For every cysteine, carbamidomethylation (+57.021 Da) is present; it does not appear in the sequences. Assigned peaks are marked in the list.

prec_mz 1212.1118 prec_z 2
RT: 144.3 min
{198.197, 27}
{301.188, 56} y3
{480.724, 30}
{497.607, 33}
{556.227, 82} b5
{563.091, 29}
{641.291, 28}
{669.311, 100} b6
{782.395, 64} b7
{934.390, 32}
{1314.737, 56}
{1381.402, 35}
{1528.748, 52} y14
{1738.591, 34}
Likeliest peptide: (pyro)-QLESDLLIEESVLNQAIEDPGK
Probability: 60%
Other possibilities: n/a

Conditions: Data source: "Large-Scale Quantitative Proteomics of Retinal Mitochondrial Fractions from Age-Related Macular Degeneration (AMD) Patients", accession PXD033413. Material from Homo sapiens was analysed. Sample details: material: retinal pigment epithelium, organelle-enriched fraction; clinical group: early AMD (Minnesota Grading System stage 2). The digest was prepared with trypsin. Run on Orbitrap Fusion Lumos.